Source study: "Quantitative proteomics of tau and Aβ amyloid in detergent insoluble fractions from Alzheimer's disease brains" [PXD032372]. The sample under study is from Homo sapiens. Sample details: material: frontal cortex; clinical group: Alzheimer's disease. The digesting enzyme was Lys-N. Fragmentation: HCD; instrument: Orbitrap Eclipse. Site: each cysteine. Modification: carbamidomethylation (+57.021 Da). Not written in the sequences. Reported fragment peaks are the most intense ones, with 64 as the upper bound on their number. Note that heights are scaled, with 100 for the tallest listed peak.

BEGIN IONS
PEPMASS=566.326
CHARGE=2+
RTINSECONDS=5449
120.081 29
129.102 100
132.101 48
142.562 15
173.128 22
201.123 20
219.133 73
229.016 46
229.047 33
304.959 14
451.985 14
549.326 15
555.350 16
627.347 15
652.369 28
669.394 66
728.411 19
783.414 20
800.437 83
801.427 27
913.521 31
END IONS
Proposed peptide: KALELNMLSL 99%
PTMs: none | Theoretical neutral mass: 1130.6369 Da | Residues the ladder does not order: K1-L5
Interpreted peaks: 132.101 y1 | 201.123 y2-H2O | 219.133 y2 | 555.350 b5 | 652.369 b6-NH3 | 669.394 b6 | 783.414 b7-NH3 | 800.437 b7 | 801.427 y7-H2O | 913.521 b8